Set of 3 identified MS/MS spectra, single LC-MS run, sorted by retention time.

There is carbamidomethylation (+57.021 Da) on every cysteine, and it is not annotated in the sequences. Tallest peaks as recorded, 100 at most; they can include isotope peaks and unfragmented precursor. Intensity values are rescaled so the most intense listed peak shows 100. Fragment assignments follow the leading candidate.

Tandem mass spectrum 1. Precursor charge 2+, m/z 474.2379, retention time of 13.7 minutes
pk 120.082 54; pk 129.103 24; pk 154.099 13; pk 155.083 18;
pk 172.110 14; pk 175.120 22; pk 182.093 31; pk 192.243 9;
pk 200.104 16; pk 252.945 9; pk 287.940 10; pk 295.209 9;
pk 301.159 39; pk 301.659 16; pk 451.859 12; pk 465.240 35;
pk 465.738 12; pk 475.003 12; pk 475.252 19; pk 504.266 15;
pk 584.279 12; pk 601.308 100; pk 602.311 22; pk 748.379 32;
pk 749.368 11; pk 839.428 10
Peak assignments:
- y1 +R, 175.120
- y6, 601.308
- y6^2+, 301.159
- y7 +F, 748.379
- b2 +QA, 200.104
- b2-H2O, 182.093
- a2, 172.110
- precursor-H2O^2+, 465.240
- imm F, 120.082
- y6^2+ isotope, 301.659
- precursor-H2O^2+ isotope, 465.738
- y6 isotope, 602.311
Assignment: QAFPASGNR
Probability correct: 90%
Calculated monoisotopic mass: 946.4621 Da; Error: -0.9 ppm; Measured neutral mass: 946.461 Da; Residues whose order the peaks leave open: Q1-A2, P4-N8

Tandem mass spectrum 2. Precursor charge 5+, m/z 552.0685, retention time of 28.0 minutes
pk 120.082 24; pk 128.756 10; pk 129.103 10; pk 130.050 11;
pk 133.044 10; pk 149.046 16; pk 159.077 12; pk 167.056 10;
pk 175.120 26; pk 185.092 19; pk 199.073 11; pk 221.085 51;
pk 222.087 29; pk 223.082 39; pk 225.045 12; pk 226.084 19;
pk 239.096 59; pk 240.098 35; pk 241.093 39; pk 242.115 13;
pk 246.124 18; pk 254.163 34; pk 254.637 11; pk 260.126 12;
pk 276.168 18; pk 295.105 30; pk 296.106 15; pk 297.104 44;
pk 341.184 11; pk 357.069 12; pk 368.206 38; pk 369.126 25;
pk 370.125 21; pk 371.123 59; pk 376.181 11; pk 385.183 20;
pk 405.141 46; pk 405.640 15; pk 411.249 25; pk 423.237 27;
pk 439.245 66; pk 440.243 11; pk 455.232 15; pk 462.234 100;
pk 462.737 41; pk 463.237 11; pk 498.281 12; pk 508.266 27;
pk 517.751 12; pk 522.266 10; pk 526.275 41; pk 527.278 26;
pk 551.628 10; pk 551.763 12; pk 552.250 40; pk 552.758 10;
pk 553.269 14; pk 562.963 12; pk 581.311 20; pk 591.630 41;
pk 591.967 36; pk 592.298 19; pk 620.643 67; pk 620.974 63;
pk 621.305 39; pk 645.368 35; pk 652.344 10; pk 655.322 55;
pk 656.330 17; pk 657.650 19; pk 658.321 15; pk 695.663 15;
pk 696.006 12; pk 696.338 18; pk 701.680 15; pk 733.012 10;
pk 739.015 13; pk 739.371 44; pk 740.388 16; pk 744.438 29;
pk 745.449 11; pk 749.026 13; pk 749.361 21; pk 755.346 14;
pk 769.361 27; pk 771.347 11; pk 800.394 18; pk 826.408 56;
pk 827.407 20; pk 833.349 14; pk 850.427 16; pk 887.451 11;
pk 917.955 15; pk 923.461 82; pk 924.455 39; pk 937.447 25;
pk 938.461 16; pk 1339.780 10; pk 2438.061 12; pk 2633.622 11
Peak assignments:
- y1 +R, 175.120
- y2 +T, 276.168
- y3 +F, 423.237
- y5 +SA, 581.311
- y6 +A, 652.344
- y7 +S, 739.371
- y8 +S, 826.408
- y9 +P, 923.461
- y9^2+, 462.234
- y17^3+, 591.630
- y18^3+ +S, 620.643
- b2 +RP, 254.163
- b3 +N, 368.206
- b4 +A, 439.245
- b5 +S, 526.275
- b6 +E, 655.322
- b7 +N, 769.361
- b7^2+, 385.183
- b5-H2O, 508.266
- b5-H2O^2+, 254.637
- b7-H2O^2+, 376.181
- a4, 411.249
- a5, 498.281
- internal AS, 159.077
- internal PS, 185.092
- imm F, 120.082
- y9^2+ isotope, 462.737
- y9^2+ 2nd isotope, 463.237
- b5 isotope, 527.278
- y17^3+ isotope, 591.967
- y17^3+ 2nd isotope, 592.298
- y18^3+ isotope, 620.974
- y18^3+ 2nd isotope, 621.305
- b6 isotope, 656.330
- y8 isotope, 827.407
Assignment: RPNASENQSSGDRPSLHPSSASAFTR
Probability correct: 99%
Calculated monoisotopic mass: 2755.3022 Da; Error: +1.4 ppm; Measured neutral mass: 2755.306 Da; Residues whose order the peaks leave open: R1-P2, S10-H17, S22-A23

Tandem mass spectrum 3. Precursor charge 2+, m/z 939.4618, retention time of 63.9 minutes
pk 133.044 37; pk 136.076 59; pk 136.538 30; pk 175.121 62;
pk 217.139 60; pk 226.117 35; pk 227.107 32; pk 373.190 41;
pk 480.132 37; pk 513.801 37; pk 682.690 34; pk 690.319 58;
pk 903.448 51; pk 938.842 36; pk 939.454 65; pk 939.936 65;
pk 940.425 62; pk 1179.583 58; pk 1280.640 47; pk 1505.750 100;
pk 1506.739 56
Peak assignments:
- y1 +R, 175.121
- y7, 690.319
- y9 +NV, 903.448
- y11 +YL, 1179.583
- y12 +T, 1280.640
- y14 +PQ, 1505.750
- b3 +MIQ, 373.190
- a2, 217.139
- imm Y, 136.076
Assignment: MIQPQTYLNVADNSGAR
Probability correct: 90%
Calculated monoisotopic mass: 1876.9101 Da; Error: -0.6 ppm; Protein match: Large ribosomal subunit protein uL14c (rpl14, P56792); Measured neutral mass: 1876.909 Da; Residues whose order the peaks leave open: M1-Q3, P4-Q5, Y7-L8, N9-V10, A11-A16

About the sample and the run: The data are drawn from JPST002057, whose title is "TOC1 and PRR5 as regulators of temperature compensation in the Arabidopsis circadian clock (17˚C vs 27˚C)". This one is from Arabidopsis thaliana. The enzyme used for digestion was trypsin. Run on Orbitrap Exploris 480, fragmented with HCD.